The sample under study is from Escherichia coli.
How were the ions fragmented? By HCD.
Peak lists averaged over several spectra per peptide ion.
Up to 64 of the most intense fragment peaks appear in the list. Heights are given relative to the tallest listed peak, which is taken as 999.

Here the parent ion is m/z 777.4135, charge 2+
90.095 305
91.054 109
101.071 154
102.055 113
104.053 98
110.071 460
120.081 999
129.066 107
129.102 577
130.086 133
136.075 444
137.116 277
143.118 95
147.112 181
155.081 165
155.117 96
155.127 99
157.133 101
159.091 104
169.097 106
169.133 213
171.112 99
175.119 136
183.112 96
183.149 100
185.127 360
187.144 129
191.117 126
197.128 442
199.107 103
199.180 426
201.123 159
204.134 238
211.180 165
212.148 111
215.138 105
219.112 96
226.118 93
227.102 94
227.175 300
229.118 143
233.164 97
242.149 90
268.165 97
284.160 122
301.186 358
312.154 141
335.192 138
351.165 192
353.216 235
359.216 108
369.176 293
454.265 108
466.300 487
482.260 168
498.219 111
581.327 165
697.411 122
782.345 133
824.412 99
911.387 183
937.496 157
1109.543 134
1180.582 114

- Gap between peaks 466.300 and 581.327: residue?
  Between the peaks lies a gap of 115.027, matching aspartate (D), for which the residue mass is 115.027.

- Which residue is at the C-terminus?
  R = arginine.

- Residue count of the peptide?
  14 residues in total.

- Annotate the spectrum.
  185.127 [y1 +R(+10.01)]; 353.216 [y3 +PA]; 466.300 [y4 +L]; 581.327 [y5 +D]; 824.412 [y7 +QD]; 937.496 [y8 +L]; 1109.543 [y10 +GD]; 1180.582 [y11 +A]; 227.175 [b2 +IL]; 199.180 [a2]; 101.071 [Imm-Q]; 120.081 [Imm-F]

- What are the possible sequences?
  1) ILFAGDLQDDLPAR(+10.01) | high